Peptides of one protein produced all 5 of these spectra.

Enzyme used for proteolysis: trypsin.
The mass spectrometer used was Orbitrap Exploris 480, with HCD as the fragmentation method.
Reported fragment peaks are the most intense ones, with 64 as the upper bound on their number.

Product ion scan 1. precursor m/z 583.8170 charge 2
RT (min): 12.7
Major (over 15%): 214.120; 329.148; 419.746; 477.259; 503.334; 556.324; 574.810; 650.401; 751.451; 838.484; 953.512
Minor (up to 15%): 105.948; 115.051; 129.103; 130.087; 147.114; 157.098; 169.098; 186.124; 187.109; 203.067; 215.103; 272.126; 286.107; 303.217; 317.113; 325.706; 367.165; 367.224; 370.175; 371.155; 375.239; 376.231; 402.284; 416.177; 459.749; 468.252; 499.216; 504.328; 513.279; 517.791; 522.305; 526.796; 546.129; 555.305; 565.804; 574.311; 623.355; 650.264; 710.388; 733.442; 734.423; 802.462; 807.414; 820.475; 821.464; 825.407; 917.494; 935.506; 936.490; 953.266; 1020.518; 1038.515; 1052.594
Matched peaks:
mz,ion
115.051,b(2)
129.103,y(1)-H2O
130.087,y(1)-NH3
147.114,y(1)
157.098,internal-GV
186.124,a(3)
187.109,internal-VD-CO
203.067,internal-DS
214.120,b(3)
215.103,internal-VD
272.126,internal-GVD
303.217,y(2)
325.706,y(5)^2
329.148,b(4)
367.224,y(6)-H2O^2
376.231,y(6)^2
402.284,y(3)
416.177,b(5)
419.746,y(7)^2
468.252,y(8)-H2O^2
477.259,y(8)^2
499.216,b(6)-H2O
503.334,y(4)
517.791,y(9)-H2O^2
526.796,y(9)^2
555.305,y(10)^2
574.810,precursor-H2O^2
650.401,y(5)
733.442,y(6)-H2O
734.423,y(6)-NH3
751.451,y(6)
820.475,y(7)-H2O
821.464,y(7)-NH3
838.484,y(7)
935.506,y(8)-H2O
936.490,y(8)-NH3
953.512,y(8)
1020.518,b(10)
Potential peptides:
1. GGVDSTFTVRK (secure)

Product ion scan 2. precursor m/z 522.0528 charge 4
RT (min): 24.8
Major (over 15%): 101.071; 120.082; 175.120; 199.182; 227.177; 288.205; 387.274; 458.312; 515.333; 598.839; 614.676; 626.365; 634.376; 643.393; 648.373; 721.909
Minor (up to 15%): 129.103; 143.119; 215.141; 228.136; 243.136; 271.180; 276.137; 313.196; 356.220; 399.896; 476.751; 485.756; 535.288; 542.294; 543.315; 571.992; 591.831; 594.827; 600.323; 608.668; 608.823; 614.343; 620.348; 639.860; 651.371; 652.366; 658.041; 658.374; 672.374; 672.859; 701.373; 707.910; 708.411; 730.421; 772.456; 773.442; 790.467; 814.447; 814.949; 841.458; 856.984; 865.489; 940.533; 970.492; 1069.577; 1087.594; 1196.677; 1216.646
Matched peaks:
mz,ion
101.071,imm. Q
120.082,imm. F
175.120,y(1)
199.182,a(2)
215.141,internal-IE-CO
227.177,b(2)
228.136,internal-QV
243.136,internal-IE
271.180,y(2)-NH3
276.137,internal-FQ
288.205,y(2)
356.220,b(3)
387.274,y(3)
458.312,y(4)
515.333,y(5)
598.839,b(10)^2
620.348,y(16)^3
626.365,y(6)-NH3
639.860,b(11)-NH3^2
643.393,y(6)
648.373,b(11)^2
652.366,b(6)-H2O
658.041,y(17)^3
658.374,y(17)^3 13C
708.411,y(12)^2
721.909,b(12)^2
772.456,y(13)^2
773.442,y(7)-NH3
790.467,y(7)
814.447,b(14)^2
814.949,b(14)^2 13C
841.458,b(15)-NH3^2
856.984,y(15)-NH3^2
865.489,y(15)^2
1196.677,b(10)
Potential peptides:
1. IIEGEKERIQVFQGAVLR (secure)

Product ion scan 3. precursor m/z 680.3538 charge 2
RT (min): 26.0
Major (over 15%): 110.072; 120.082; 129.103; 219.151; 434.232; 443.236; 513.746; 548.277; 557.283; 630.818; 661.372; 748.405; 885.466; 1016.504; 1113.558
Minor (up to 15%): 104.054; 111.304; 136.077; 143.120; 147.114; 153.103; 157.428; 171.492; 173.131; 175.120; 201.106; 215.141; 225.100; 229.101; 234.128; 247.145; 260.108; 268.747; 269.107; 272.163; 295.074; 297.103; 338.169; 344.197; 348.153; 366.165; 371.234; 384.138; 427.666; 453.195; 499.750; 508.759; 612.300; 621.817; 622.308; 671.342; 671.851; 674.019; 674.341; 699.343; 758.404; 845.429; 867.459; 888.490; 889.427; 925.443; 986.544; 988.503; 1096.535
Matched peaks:
mz,ion
104.054,imm. M
110.072,imm. H
120.082,imm. F
175.120,y(1)
201.106,internal-PM-CO
219.151,a(2)
225.100,internal-HS
229.101,internal-PM
247.145,b(2)
269.107,internal-MH
344.197,b(3)
366.165,internal-PMH
434.232,y(7)-H2O^2
443.236,y(7)^2
453.195,internal-PMHS
499.750,y(8)-H2O^2
508.759,y(8)^2
548.277,y(9)-H2O^2
557.283,y(9)^2
612.300,b(5)
621.817,y(10)-H2O^2
622.308,y(10)-NH3^2
630.818,y(10)^2
661.372,y(5)
671.342,precursor-H2O^2
748.405,y(6)
867.459,y(7)-H2O
885.466,y(7)
925.443,b(8)-H2O
1016.504,y(8)
1096.535,y(9)-NH3
1113.558,y(9)
Potential peptides:
1. VFPMHSPFIER (secure)

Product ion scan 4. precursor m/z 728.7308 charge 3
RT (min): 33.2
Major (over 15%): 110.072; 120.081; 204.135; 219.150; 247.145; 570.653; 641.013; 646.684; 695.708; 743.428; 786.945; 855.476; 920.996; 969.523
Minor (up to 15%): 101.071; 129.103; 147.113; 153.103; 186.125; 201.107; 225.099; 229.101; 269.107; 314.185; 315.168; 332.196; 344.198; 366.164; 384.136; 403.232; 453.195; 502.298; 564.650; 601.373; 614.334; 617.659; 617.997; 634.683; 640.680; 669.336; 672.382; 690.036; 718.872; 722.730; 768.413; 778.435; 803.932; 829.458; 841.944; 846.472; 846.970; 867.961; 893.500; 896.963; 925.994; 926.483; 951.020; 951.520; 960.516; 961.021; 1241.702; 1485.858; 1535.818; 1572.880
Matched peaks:
mz,ion
101.071,imm. Q
110.072,imm. H
120.081,imm. F
129.103,y(1)-H2O
147.113,y(1)
186.125,y(2)-H2O
201.107,internal-PM-CO
204.135,y(2)
219.150,a(2)
225.099,internal-HS
229.101,internal-PM
247.145,b(2)
269.107,internal-MH
314.185,y(3)-H2O
315.168,y(3)-NH3
332.196,y(3)
344.198,b(3)
366.164,internal-PMH
403.232,y(4)
453.195,internal-PMHS
502.298,y(5)
601.373,y(6)
614.334,y(16)^3
646.684,y(17)^3
695.708,y(18)^3
722.730,precursor-H2O^3
743.428,y(13)^2
778.435,y(14)-NH3^2
786.945,y(14)^2
841.944,b(14)^2
846.472,y(15)-H2O^2
846.970,y(15)-NH3^2
855.476,y(15)^2
920.996,y(16)^2
960.516,y(17)-H2O^2
961.021,y(17)-H2O^2 13C
969.523,y(17)^2
1485.858,y(13)
1572.880,y(14)
Potential peptides:
1. VFPMHSPFIERIEVVAQGK (secure)

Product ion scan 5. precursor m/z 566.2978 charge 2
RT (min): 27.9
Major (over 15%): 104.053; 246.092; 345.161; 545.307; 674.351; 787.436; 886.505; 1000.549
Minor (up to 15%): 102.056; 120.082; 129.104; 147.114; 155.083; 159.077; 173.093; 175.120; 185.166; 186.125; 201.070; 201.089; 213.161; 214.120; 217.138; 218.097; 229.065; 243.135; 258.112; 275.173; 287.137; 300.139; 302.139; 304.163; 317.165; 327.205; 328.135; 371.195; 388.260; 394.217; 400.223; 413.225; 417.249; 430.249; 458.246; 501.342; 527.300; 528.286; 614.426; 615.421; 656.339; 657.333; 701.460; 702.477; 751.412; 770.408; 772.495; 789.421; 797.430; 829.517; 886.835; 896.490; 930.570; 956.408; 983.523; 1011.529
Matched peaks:
mz,ion
102.056,imm. E
104.053,imm. M
175.120,y(1)
185.166,internal-VI-CO
186.125,internal-NV-CO
213.161,internal-VI
214.120,internal-NV
218.097,a(2)
229.065,b(2)-NH3
243.135,internal-IE
246.092,b(2)
258.112,internal-EQ
287.137,y(2)-NH3
304.163,y(2)
317.165,a(3)
327.205,internal-NVI
328.135,b(3)-NH3
345.161,b(3)
371.195,internal-IEQ
394.217,y(6)^2
400.223,y(3)-NH3
417.249,y(3)
430.249,a(4)
458.246,b(4)
527.300,y(4)-H2O
528.286,y(4)-NH3
545.307,y(4)
656.339,y(5)-H2O
674.351,y(5)
770.408,y(6)-NH3
787.436,y(6)
886.505,y(7)
983.523,y(8)-NH3
1000.549,y(8)
Potential peptides:
1. MNVIEQLER (secure)

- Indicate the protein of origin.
  Large ribosomal subunit protein bL19 (rplS, A0A4P6HJE3, Solidesulfovibrio carbinolicus).

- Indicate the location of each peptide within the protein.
  MNVIEQLER (1-9), IIEGEKERIQVFQGAVLR (31-48), GGVDSTFTVRK (52-62), VFPMHSPFIER (72-82), VFPMHSPFIERIEVVAQGK (72-90).

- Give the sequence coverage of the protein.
  Together they cover 57 out of 116 residues (49%).